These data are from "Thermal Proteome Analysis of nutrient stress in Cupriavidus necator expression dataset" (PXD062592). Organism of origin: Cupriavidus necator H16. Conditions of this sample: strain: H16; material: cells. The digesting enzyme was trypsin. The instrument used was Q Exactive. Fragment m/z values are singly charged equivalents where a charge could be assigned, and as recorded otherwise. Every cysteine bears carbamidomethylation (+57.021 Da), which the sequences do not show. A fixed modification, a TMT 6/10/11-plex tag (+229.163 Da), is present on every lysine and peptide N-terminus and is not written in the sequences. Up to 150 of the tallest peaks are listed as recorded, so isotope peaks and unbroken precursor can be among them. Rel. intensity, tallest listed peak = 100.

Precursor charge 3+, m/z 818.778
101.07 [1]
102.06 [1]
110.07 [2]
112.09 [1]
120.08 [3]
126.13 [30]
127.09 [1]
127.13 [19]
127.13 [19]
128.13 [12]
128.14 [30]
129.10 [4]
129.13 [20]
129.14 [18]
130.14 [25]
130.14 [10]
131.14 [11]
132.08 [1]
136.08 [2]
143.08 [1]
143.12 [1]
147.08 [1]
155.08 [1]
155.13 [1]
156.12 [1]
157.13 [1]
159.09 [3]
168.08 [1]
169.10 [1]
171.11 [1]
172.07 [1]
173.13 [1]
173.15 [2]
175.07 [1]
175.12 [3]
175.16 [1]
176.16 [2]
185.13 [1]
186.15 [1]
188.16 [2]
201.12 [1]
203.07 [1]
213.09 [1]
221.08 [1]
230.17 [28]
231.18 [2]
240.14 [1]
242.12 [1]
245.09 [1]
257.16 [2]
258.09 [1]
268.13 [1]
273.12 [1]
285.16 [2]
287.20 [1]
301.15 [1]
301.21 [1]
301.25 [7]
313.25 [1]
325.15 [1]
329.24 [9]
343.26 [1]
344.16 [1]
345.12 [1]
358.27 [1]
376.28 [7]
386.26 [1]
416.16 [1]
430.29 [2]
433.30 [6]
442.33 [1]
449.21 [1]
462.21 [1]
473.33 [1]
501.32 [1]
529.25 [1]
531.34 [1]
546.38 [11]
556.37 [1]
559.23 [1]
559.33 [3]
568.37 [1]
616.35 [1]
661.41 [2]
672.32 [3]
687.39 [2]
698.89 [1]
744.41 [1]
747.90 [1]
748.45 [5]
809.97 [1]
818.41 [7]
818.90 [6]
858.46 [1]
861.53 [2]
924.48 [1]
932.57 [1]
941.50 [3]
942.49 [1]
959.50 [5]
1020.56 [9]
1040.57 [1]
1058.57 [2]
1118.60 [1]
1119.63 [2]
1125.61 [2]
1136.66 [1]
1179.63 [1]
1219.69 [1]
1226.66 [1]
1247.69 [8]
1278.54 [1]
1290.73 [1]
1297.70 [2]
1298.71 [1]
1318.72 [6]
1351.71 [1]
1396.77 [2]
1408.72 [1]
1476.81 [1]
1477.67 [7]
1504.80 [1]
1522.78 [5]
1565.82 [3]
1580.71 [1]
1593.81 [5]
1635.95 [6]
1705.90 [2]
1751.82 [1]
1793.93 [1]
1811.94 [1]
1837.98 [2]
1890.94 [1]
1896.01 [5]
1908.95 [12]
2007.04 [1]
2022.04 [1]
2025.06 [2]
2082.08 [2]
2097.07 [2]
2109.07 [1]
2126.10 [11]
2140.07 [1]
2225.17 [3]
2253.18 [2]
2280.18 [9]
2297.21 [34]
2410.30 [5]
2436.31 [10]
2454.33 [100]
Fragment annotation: none
ID: no peptide assigned
Precursor neutral mass: 2453.312 Da